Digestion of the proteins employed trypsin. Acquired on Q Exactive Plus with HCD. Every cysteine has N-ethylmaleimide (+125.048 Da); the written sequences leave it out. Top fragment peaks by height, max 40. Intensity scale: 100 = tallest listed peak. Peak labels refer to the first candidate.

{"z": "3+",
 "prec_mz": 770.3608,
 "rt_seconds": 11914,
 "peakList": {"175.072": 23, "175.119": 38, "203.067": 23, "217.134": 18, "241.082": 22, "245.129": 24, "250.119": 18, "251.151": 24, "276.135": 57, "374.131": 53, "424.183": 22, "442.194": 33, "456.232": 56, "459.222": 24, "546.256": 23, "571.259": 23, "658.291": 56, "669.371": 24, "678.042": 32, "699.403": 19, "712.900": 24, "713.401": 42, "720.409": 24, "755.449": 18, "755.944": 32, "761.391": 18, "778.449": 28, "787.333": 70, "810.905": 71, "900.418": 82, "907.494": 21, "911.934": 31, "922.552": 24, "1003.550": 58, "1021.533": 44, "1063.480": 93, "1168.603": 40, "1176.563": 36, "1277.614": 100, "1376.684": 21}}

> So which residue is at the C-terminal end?
R = arginine.

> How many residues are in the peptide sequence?
The peptide has 21 residues.

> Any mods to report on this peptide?
Yes, this peptide carries deamidation on N17.

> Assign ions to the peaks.
175.072 (a2); 175.119 (y1); 203.067 (b2); 217.134 (PF-CO internal); 245.129 (PF internal); 374.131 (b4); 456.232 (y4); 459.222 (DPFV internal); 571.259 (y5); 658.291 (y6); 787.333 (y7); 810.905 (y14(2+)); 900.418 (y8); 911.934 (y16(2+)); 1063.480 (y9); 1176.563 (y10); 1277.614 (y11); 1376.684 (y12)

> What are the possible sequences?
DSNGLSDPFVTLYLESN(+0.98)GSHR - 99%

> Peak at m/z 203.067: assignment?
m/z: 203.067 | Ion: b2 | Description: the first 2 residues (DS), charge 1+